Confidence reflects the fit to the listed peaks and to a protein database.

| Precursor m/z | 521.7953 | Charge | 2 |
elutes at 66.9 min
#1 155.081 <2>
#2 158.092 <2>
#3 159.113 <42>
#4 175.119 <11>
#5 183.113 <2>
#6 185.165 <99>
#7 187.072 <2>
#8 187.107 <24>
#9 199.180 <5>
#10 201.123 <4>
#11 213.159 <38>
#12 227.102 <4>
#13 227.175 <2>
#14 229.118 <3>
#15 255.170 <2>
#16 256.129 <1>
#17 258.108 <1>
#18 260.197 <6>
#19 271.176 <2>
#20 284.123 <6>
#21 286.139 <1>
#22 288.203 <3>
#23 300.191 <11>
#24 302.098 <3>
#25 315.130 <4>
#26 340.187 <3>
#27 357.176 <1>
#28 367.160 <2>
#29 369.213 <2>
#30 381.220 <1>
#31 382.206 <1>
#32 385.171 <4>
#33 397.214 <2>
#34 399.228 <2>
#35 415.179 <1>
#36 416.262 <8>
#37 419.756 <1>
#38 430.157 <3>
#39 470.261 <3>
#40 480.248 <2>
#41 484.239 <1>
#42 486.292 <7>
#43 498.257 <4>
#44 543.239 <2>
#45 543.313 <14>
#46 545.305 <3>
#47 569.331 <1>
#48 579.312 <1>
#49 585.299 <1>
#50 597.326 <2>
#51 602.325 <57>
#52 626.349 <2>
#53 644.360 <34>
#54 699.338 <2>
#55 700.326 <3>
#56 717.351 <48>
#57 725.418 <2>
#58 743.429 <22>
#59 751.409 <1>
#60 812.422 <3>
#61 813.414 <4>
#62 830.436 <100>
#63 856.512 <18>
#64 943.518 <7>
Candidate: VILDGEQIR, firm, 99%
Formula: C45H79N13O15 | Calculated monoisotopic mass: 1041.5819 Da | Share of listed intensity explained: 64% | Source protein: ATP-dependent zinc metalloprotease FtsH (ftsH, Q5LNU8) | Position in protein: 55-63 | Organism: Ruegeria pomeroyi | Observed mass: 1041.576 Da | Order not shown by the fragments: none
Fragment assignments: 158.092 y1-NH3, 175.119 y1, 185.165 a2, 187.072 int GE, 199.180 int IL-CO, 201.123 int LD-CO, 213.159 b2, 227.175 int IL, 229.118 int LD, 258.108 int EQ, 271.176 y2-NH3, 286.139 int LDG, 288.203 y2, 302.098 int DGE, 315.130 int GEQ, 415.179 int LDGE, 416.262 y3, 430.157 int DGEQ, 545.305 y4, 585.299 y5-NH3, 602.325 y5, 699.338 y6-H2O, 700.326 y6-NH3, 717.351 y6, 812.422 y7-H2O, 813.414 y7-NH3, 830.436 y7, 943.518 y8
Further peaks fit a co-eluting peptide: SVIVTGPELK, charge 2, m/z 521.81; its peaks: 187.107 b2, 260.197 y2, 300.191 b3, 486.292 y4, 543.313 y5, 644.360 y6, 743.429 y7, 856.512 y8

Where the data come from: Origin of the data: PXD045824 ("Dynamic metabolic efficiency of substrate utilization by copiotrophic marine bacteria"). The study's record names Alteromonas macleodii and Ruegeria pomeroyi DSS-3. Recorded for this sample: strain: DSS-3; material: cells; medium: acetate. Protease for the digest: trypsin. The mass spectrometer used for acquisition was Orbitrap Fusion.